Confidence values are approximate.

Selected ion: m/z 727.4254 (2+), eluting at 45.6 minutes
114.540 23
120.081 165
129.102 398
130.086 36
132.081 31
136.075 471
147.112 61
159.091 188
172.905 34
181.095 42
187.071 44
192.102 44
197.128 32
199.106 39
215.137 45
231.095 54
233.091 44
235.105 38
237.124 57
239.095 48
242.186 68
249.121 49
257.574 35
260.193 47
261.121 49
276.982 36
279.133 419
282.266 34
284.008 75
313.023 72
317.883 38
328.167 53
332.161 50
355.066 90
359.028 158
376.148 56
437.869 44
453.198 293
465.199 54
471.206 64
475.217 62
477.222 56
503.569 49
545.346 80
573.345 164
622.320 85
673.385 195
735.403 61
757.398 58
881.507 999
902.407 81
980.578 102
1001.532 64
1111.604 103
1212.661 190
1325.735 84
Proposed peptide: KLTMVPPNIAELK, probability 0.99
Modifications: none | Chemical formula: C66H116N16O18S | Mass error: -0.8 ppm | Share of listed intensity explained: 41% | Protein: Ras suppressor protein 1 (RSU1, Q15404) | Residues: 51-63
Assigned peaks:
147.112	y1
260.193	y2
980.578	y9
1111.604	y10
1212.661	y11
1325.735	y12
242.186	b2
573.345	b5
881.507	b8
129.102	y1-H2O
130.086	y1-NH3
545.346	a5
328.167	int(MVP)
332.161	int(TMV)
622.320	int(PPNIAE)

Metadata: Species sampled: Homo sapiens. Fragmentation | HCD.